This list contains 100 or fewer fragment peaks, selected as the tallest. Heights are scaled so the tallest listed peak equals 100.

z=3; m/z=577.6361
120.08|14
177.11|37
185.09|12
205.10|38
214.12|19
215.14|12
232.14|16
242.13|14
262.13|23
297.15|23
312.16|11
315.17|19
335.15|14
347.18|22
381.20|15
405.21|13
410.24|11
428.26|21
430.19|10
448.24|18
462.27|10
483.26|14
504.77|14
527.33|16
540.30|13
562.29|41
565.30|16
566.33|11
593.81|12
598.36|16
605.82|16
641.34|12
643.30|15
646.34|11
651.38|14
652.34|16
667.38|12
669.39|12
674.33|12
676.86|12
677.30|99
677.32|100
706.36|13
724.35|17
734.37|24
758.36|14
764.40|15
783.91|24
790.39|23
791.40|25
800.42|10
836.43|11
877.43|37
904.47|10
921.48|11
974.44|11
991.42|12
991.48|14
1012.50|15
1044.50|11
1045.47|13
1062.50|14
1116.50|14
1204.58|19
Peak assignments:
* 214.12 = b2
* 297.15 = b3-H2O
* 315.17 = b3
* 335.15 = y2
* 410.24 = b4-H2O
* 428.26 = b4
* 430.19 = int(NSLD)
* 448.24 = y3
* 527.33 = b5
* 562.29 = y4
* 598.36 = b6
* 651.38 = b7-H2O
* 652.34 = y12^2
* 669.39 = b7
* 677.30 = y5
* 790.39 = y6
* 877.43 = y7
* 974.44 = y8-NH3
* 991.48 = y8
* 1044.50 = y9-H2O
* 1045.47 = y9-NH3
* 1062.50 = y9
* 1116.50 = y10-NH3
* 1204.58 = y11
Proposed sequence: VNTLVAAANSLDNLC(cam)R
Confidence: 99%
Modifications: carbamidomethylation on C15
Molecular formula: C71H123N23O25S
Matched intensity: 42%
Protein match: Transformation/transcription domain-associated protein (TRRAP, Q9Y4A5)
Location: 3835-3850
Species: Homo sapiens
Residues the ladder does not order: V1-N2, C15-R16

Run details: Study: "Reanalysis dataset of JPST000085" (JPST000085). The sample was obtained from Homo sapiens. Sample conditions: strain: 585A1 induced pluripotent stem cell line; material: cells. Proteolysis: trypsin. Run on TripleTOF 5600.